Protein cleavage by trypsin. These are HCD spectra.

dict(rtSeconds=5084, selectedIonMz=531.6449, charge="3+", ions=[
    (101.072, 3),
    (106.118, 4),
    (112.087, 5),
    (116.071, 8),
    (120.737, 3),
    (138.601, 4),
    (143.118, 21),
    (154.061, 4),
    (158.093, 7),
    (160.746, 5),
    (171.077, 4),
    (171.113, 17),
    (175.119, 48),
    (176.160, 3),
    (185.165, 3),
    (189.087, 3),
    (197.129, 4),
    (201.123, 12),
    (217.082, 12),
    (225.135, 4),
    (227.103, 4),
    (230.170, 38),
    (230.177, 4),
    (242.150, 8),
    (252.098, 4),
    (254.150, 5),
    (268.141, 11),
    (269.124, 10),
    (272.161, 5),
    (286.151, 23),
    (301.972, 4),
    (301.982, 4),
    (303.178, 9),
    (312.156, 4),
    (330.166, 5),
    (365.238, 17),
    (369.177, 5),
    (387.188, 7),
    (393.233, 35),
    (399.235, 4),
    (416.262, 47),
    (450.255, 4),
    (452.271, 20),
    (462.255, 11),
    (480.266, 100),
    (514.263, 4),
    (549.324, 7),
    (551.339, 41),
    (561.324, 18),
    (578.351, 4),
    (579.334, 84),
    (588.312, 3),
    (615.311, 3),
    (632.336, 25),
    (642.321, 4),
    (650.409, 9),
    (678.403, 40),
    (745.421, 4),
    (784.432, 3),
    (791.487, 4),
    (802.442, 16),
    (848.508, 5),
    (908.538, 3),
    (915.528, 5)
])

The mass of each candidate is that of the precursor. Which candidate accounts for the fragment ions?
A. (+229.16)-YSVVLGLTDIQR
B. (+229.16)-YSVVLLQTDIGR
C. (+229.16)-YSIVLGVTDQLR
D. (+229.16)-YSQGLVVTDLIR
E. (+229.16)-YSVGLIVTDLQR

Option A: (+229.16)-YSVVLGLTDIQR. Series b and y, matched ions: 13 for A, 8 for B, 5 for C, 3 for D and 7 for E.

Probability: 0.99
Peak identities: 480.266 b2; 579.334 b3; 175.119 y1; 416.262 y3; 551.339 a3; 678.403 b4; 230.170 intact tag; 393.233 b1; 632.336 y5; 286.151 y2-NH3; 143.118 int. LG-CO; 452.271 a2; 561.324 b3-H2O; 171.113 int. LG; 365.238 a1; 802.442 y7; 217.082 int. TD; 462.255 b2-H2O; 303.178 y2; 650.409 a4; 242.150 int. IQ; 387.188 int. GLTD; 158.093 y1-NH3; 915.528 y8; 848.508 b6; 112.087 Imm-R-NH3; 330.166 int. LTD; 254.150 int. GLT-H2O; 272.161 int. GLT; 745.421 y6; 399.235 y3-NH3; 514.263 y4-NH3; 312.156 int. LTD-H2O; 791.487 b5; 784.432 y7-H2O; 189.087 int. TD-CO; 101.072 Imm-Q; 615.311 y5-NH3